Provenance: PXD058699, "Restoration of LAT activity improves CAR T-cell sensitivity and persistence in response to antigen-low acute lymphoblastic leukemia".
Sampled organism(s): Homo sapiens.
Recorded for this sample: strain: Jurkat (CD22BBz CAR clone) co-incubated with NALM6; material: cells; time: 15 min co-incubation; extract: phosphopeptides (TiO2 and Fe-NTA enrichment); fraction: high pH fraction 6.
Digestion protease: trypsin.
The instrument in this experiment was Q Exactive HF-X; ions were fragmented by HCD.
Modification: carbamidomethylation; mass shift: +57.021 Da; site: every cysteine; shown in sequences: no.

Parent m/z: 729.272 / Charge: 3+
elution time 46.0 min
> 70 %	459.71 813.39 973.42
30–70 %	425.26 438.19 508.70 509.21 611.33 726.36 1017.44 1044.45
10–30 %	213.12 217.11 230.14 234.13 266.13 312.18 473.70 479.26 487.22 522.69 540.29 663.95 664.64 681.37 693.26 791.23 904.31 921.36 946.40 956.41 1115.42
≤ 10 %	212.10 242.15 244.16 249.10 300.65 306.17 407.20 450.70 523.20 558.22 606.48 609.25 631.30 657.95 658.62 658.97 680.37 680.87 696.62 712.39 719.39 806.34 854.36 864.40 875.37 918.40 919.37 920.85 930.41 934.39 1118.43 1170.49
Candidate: HQQDS[+79.9663]DLS[+79.9663]AACSDADLHR (99%)
PTMs: phosphorylation on S5 and phosphorylation on S8; Monoisotopic mass: 2184.7933 Da; Explained intensity: 49%; Protein: Ubiquitin carboxyl-terminal hydrolase 42 (USP42, Q9H9J4); Position in protein: 1215-1232; Order not shown by the fragments: H1-Q2, Q3-D4, S5-D6, S8-A9, H17-R18
Matched peaks: 312.18 (y2) | 425.26 (y3) | 540.29 (y4) | 611.33 (y5) | 306.17 (y5^2+) | 726.36 (y6) | 813.39 (y7) | 407.20 (y7^2+) | 973.42 (y8) | 1044.45 (y9) | 266.13 (b2) | 509.21 (b4) | 791.23 (b6) | 904.31 (b7) | 249.10 (b2-NH3) | 693.26 (b6-H3PO4) | 806.34 (b7-H3PO4) | 522.69 (b9-H3PO4^2+) | 1115.42 (b10-H3PO4) | 696.62 (prec-H3PO4^3+)